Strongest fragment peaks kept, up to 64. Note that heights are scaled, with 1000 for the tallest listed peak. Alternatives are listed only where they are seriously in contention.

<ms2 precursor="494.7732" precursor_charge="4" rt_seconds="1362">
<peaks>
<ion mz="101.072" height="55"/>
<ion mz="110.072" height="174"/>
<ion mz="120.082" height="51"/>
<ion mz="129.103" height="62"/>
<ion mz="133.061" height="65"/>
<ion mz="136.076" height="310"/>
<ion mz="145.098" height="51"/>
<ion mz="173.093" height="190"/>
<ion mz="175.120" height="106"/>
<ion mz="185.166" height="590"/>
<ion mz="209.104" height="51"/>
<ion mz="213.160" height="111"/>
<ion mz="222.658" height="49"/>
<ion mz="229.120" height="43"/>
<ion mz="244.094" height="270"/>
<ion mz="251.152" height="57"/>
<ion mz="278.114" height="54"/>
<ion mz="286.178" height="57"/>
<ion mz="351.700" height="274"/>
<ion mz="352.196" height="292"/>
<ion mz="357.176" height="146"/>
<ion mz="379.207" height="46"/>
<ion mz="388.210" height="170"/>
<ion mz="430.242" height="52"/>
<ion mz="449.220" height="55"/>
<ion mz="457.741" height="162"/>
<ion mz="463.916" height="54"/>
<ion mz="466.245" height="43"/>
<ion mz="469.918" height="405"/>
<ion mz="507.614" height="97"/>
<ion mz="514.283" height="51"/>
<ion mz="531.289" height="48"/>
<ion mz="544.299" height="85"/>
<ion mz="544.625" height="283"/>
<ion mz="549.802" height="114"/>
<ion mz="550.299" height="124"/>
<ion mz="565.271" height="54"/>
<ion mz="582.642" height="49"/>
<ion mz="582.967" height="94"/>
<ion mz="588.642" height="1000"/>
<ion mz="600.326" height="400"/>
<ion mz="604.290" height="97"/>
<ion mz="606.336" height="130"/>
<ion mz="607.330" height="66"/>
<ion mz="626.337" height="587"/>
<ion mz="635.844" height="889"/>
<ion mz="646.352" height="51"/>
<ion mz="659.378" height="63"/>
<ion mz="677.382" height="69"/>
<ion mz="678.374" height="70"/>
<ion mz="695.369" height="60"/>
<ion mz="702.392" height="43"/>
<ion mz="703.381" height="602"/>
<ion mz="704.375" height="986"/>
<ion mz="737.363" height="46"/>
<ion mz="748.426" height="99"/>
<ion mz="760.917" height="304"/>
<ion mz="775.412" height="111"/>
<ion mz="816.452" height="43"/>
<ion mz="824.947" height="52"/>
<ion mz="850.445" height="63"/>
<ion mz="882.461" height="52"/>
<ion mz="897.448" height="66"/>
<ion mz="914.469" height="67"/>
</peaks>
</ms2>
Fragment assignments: y_1 +R at 175.120, y_3²⁺ +LR at 222.658, y_5 +EE at 702.392, y_5²⁺ at 351.700, y_7 +PD at 914.469, y_7²⁺ at 457.741, y_8²⁺ +L at 514.283, y_9²⁺ +A at 549.802, y_10²⁺ +T at 600.326, y_11²⁺ +A at 635.844, y_12²⁺ +H at 704.375, y_12³⁺ at 469.918, y_13²⁺ +L at 760.917, y_13³⁺ at 507.614, y_14²⁺ +Q at 824.947, y_14³⁺ at 550.299, y_15²⁺ +D at 882.461, y_15³⁺ at 588.642, y_16³⁺ +I at 626.337, b_2 +VI at 213.160, y_7-NH3 at 897.448, y_12-H2O²⁺ at 695.369, a_2 at 185.166, internal-AT-CO at 145.098, internal-AT at 173.093, internal-HA at 209.104, internal-ID at 229.120, internal-DQ at 244.094, internal-LH at 251.152, internal-TAL at 286.178, internal-IDQ at 357.176, imm(Q) at 101.072, imm(H) at 110.072
Sequence: VIDQLHATALPDEELRR
Confidence: 0.99
Mods: none; Theoretical neutral mass: 1975.0487 Da; Backbone bonds with an ion: 13 of 16; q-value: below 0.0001; From protein: Peptidase, M16 family (DVU_1430, Q72C54); Organism: Nitratidesulfovibrio vulgaris

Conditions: Organisms in this study: Nitratidesulfovibrio vulgaris str. Hildenborough and Methanococcus maripaludis S2. Conditions of this sample: material: whole cells; medium: CCMA medium, anaerobic, 37 °C; time: stationary phase. enzyme=trypsin. Tandem mass spectra were obtained on Orbitrap Exploris 480 by means of HCD fragmentation.